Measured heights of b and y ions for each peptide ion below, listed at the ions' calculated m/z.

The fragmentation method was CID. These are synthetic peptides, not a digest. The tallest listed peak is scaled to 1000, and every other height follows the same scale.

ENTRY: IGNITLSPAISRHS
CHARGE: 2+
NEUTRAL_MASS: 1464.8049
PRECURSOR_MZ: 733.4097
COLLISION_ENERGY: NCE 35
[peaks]
243.109	10 y_2
285.156	110 b_3
398.240	60 b_4
399.210	30 y_3
427.728	20 y_8++
484.270	20 y_9++
486.242	230 y_4
499.287	80 b_5
534.793	50 y_10++
591.336	70 y_11++
599.326	120 y_5
612.372	120 b_6
648.357	120 y_12++
670.363	80 y_6
676.868	170 y_13++
680.888	280 b_13++
699.404	130 b_7
767.416	990 y_7
796.456	10 b_8
854.448	1000 y_8
867.493	40 b_9
967.532	410 y_9
980.578	70 b_10
1068.580	620 y_10
1181.664	30 y_11
1223.711	90 b_12
END

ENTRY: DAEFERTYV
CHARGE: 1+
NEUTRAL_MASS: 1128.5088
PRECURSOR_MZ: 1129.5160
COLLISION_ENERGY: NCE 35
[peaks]
538.298	80 y_4
592.225	10 b_5
748.326	70 b_6
814.409	240 y_6
849.374	20 b_7
943.452	20 y_7
1012.437	50 b_8
1014.489	1000 y_8
END

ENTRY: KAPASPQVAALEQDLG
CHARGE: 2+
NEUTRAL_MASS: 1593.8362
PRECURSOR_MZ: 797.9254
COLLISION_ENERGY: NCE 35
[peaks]
368.229	100 b_4
432.209	110 y_4
455.261	290 b_5
461.261	10 b_10++
517.803	30 b_11++
552.314	40 b_6
561.251	130 y_5
582.325	80 b_12++
646.354	160 b_13++
674.336	190 y_6
680.373	160 b_7
703.867	740 b_14++
745.373	200 y_7
760.409	1000 b_15++
779.441	640 b_8
816.410	230 y_8
850.478	490 b_9
915.478	90 y_9
921.515	580 b_10
1034.599	730 b_11
1043.537	10 y_10
1140.589	460 y_11
1163.642	460 b_12
1227.622	210 y_12
1291.700	90 b_13
1395.711	340 y_14
1406.727	20 b_14
END